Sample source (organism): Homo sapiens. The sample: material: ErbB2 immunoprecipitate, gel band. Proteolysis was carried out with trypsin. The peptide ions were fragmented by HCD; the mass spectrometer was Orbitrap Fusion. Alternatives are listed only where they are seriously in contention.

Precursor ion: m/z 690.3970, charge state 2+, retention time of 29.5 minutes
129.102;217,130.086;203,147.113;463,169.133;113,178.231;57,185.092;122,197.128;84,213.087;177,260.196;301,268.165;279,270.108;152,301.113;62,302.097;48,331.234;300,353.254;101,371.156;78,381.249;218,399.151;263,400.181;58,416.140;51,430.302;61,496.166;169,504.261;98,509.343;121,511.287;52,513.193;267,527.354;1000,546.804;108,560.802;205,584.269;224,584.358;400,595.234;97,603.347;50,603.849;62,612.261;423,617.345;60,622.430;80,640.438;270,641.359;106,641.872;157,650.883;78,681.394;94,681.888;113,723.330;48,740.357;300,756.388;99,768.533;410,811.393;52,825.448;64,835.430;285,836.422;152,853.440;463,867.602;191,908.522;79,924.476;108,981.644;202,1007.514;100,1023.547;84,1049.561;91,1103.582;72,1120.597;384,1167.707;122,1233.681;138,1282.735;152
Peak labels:
* 147.113 = y(1)
* 260.196 = y(2)
* 331.234 = y(3)
* 430.302 = y(4)
* 527.354 = y(5)
* 640.438 = y(6)
* 768.533 = y(7)
* 867.602 = y(8)
* 981.644 = y(9)
* 1167.707 = y(11)
* 584.358 = y(11)++
* 1282.735 = y(12)
* 641.872 = y(12)++
* 213.087 = b(2)
* 270.108 = b(3)
* 399.151 = b(4)
* 513.193 = b(5)
* 612.261 = b(6)
* 740.357 = b(7)
* 853.440 = b(8)
* 1049.561 = b(10)
* 1120.597 = b(11)
* 560.802 = b(11)++
* 1233.681 = b(12)
* 617.345 = b(12)++
* 129.102 = y(1)-H2O
* 130.086 = y(1)-NH3
* 496.166 = b(5)-NH3
* 595.234 = b(6)-NH3
* 723.330 = b(7)-NH3
* 835.430 = b(8)-H2O
* 836.422 = b(8)-NH3
* 1103.582 = b(11)-NH3
* 185.092 = a(2)
* 371.156 = a(4)
* 584.269 = a(6)
* 825.448 = a(8)
* 681.394 = parent-H2O++
* 681.888 = parent-NH3++
* 169.133 = int(PV-CO)
* 197.128 = int(PV)
* 268.165 = int(PVA)
* 301.113 = int(GEN)
* 302.097 = int(DGE)
* 381.249 = int(IPVA)
* 400.181 = int(GENV)
* 416.140 = int(DGEN)
Matches:
#1 PDGENVKIPVAIK: 99%
Monoisotopic mass: 1378.7820 Da
Share of listed intensity explained: 87%
Bond coverage: 12 of 12
Protein's organism: Homo sapiens
Order taken from the database: none